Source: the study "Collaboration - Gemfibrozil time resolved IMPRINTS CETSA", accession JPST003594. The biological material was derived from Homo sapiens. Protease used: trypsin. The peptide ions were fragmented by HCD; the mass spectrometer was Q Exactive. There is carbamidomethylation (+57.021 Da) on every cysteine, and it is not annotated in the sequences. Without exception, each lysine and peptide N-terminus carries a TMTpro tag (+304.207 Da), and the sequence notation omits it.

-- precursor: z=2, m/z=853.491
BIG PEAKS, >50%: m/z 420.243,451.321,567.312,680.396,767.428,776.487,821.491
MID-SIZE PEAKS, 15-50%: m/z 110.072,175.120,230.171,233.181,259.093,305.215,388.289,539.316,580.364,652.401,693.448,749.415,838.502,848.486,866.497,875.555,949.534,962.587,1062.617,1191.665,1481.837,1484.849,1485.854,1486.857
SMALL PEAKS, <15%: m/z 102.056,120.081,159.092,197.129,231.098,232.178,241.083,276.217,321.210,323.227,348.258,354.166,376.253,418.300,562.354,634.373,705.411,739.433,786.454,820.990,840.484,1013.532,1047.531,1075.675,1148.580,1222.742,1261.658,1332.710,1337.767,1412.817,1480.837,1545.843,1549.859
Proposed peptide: DFLSVM[Oxidation]LEK
P(correct): 0.99
Modified residues: oxidation on M6 | Chemical formula: C65[13C]14H130N12[15N]4O22S | Monoisotopic mass: 1704.9617 Da | Intensity explained: 68% | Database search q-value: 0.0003 | From protein: Glutathione S-transferase kappa 1 (GSTK1, Q9Y2Q3) | Taxon: Homo sapiens | Precursor neutral mass: 1704.967 Da | Order taken from the database: none
Peak assignments:
102.06  imm E
120.08  imm F
305.22  cleaved tag
420.24  b1
451.32  y1
539.32  a2
562.35  y2-H2O
567.31  b2
580.36  y2
652.40  a3
680.40  b3
693.45  y3
739.43  a4
749.42  b4-H2O
767.43  b4
776.49  y4-CH4SO
821.49  p-CH4SO++
838.50  a5
840.48  y4
848.49  b5-H2O
866.50  b5
875.56  y5-CH4SO
949.53  b6-CH4SO
962.59  y6-CH4SO
1013.53  b6
1062.62  b7-CH4SO
1075.68  y7-CH4SO
1191.67  b8-CH4SO
1222.74  y8-CH4SO